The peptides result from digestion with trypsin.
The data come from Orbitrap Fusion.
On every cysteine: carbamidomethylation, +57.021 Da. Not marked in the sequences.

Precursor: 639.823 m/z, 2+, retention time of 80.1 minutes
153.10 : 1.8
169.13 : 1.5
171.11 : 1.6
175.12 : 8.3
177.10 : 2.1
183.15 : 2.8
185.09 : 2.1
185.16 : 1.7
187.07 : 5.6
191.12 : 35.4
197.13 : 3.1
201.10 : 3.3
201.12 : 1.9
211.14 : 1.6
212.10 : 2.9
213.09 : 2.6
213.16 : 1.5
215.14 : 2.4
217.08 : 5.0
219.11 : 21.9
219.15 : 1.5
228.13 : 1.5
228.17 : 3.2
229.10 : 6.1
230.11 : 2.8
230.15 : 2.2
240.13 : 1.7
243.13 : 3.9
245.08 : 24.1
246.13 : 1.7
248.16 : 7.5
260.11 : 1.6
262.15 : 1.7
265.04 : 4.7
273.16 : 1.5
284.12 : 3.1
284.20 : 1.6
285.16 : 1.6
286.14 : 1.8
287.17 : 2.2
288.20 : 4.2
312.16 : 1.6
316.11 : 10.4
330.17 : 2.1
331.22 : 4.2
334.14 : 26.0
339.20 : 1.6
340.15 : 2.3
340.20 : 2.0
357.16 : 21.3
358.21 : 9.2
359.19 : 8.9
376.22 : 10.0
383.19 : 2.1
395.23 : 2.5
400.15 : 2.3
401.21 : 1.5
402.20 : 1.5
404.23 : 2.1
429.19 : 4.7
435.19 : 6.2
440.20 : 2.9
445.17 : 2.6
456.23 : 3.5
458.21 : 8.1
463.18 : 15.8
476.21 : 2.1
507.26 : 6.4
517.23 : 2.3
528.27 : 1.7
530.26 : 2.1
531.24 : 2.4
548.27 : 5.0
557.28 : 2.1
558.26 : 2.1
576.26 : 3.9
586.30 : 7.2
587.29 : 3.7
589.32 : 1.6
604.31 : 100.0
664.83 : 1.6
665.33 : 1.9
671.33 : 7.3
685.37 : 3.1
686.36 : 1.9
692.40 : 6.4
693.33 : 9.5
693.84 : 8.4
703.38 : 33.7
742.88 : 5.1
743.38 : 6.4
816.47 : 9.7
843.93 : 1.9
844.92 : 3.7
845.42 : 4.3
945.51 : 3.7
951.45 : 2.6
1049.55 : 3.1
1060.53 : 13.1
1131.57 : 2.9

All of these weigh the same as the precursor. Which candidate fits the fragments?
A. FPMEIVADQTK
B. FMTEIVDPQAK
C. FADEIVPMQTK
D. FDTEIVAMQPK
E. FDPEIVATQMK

C, which is FADEIVPMQTK.

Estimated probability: 0.99
Fragment assignments: 169.13 [internal VP-CO], 185.16 [internal IV-CO], 187.07 [internal AD], 191.12 [a_2], 197.13 [internal VP], 201.10 [b_2-H2O], 212.10 [internal QT-H2O], 213.16 [internal IV], 215.14 [internal EI-CO], 217.08 [internal DE-CO], 219.11 [b_2], 229.10 [internal PM], 230.11 [internal QT], 230.15 [y_2-H2O], 243.13 [internal EI], 245.08 [internal DE], 248.16 [y_2], 260.11 [internal MQ], 316.11 [internal ADE], 334.14 [b_3], 357.16 [internal PMQ], 358.21 [y_3-H2O], 359.19 [y_3-NH3], 376.22 [y_3], 429.19 [internal ADEI], 435.19 [a_4], 445.17 [b_4-H2O], 456.23 [internal VPMQ], 458.21 [internal PMQT], 463.18 [b_4], 507.26 [y_4], 548.27 [a_5], 558.26 [b_5-H2O], 576.26 [b_5], 586.30 [y_5-H2O], 587.29 [y_5-NH3], 604.31 [y_5], 685.37 [y_6-H2O], 703.38 [y_6], 816.47 [y_7], 945.51 [y_8], 1060.53 [y_9], 1131.57 [y_10]